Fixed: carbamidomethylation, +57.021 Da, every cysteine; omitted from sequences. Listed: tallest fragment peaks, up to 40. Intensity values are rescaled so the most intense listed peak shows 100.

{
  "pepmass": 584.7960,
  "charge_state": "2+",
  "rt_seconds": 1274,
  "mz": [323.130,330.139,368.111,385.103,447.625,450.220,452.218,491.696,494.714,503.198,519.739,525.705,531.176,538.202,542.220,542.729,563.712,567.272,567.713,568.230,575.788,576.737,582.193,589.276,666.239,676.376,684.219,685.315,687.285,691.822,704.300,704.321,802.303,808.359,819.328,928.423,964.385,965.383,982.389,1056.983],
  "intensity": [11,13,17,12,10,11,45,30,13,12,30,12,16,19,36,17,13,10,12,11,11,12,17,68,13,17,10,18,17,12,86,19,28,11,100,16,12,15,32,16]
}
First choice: IQEIHQESGK
Conf.: 0.50
Alternatives: anything else, probability 0.50
Precursor neutral mass: 1167.577 Da
Annotation: y9-17(2+) at 519.739, p-18(2+) at 575.788, y6 at 685.315

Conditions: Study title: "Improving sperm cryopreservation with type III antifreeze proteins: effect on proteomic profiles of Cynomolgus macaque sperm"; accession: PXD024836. Conditions of this sample: organism: Macaca fascicularis; material: sperm. Proteins were digested with trypsin. The measurements were made on timsTOF Pro.